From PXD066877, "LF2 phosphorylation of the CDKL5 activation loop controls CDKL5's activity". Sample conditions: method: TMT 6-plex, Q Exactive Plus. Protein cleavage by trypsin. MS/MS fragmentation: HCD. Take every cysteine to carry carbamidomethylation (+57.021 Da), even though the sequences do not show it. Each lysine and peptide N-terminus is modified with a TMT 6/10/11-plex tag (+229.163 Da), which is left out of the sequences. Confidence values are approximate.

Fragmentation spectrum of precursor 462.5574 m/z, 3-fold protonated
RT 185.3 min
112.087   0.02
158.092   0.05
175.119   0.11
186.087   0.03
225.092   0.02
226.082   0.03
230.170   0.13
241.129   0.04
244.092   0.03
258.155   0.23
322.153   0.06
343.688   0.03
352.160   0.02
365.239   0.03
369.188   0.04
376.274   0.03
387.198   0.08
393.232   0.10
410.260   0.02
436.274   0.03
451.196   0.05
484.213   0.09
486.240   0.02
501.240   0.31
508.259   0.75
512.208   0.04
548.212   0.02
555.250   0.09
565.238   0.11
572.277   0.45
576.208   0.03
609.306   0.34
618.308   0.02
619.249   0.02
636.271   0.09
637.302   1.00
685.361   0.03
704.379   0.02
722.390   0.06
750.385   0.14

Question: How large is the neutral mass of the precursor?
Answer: By the relation M = (m/z − 1.00728) × 3, M is 1384.650 Da.

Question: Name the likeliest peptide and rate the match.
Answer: YDEIANEM[+15.9949]R (99%)

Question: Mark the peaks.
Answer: immonium R-17 (112.09), y1-17 (158.09), y1 (175.12), int(AN) (186.09), int(NE-18) (226.08), intact tag (230.17), int(NE) (244.09), y2-64 (258.16), y2 (322.15), a1 (365.24), y3-64 (387.20), b1 (393.23), y3 (451.20), y4-64 (501.24), b2 (508.26), y4-17 (548.21), y4 (565.24), y5-64 (572.28), a3 (609.31), y5-17 (619.25), y5 (636.27), b3 (637.30), y6-64 (685.36), a4 (722.39), b4 (750.39)

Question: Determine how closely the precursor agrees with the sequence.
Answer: The theoretical value, m/z 462.5571, yields a relative error of +0.6 ppm.

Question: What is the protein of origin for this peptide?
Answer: Elongation factor Tu, chloroplastic (CHLRE_12g498600v5, A0A2K3D3E1), residues 213 to 221 (other genes whose proteins hold it: 2).

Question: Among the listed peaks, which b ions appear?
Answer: b1, b2, b3 and b4.

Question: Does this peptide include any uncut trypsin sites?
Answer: Missed cleavages: none.